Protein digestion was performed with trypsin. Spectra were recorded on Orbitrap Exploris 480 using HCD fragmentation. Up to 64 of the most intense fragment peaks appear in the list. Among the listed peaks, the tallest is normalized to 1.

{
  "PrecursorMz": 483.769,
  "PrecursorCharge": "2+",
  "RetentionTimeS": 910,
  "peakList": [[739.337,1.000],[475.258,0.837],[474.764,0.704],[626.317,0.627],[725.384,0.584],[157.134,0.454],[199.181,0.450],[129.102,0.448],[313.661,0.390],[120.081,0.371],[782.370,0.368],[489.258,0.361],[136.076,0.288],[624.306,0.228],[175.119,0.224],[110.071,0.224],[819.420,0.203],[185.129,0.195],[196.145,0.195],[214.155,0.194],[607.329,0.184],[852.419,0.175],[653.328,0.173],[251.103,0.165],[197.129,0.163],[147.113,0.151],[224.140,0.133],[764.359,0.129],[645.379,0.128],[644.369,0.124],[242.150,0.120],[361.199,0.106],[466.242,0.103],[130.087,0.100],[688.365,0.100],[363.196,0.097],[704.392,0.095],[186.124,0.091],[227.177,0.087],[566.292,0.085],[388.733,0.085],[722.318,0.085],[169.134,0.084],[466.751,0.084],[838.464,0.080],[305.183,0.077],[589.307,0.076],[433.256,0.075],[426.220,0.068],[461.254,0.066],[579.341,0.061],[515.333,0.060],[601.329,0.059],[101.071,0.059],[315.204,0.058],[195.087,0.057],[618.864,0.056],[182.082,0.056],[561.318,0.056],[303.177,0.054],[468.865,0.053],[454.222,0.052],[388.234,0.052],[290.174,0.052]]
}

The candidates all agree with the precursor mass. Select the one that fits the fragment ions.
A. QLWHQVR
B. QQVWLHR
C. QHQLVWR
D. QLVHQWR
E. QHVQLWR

D, i.e. QLVHQWR.

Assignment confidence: very high
Annotation:
y1 175.119
y2 361.199
y3 489.258
y4 626.317
y4++ 313.661
y5 725.384
y5++ 363.196
y6 838.464
b2 242.150
b2-H2O 224.140
b4-NH3 461.254
b5-NH3 589.307
a1 101.071
a2 214.155
p-H2O++ 474.764
p-NH3++ 475.258
H immonium 110.071
Probably mixed in: ALREHPVEIVGAR (3+, m/z 482.94): b2 185.129, y3 303.177, y5 515.333, b5 607.329, y6 644.369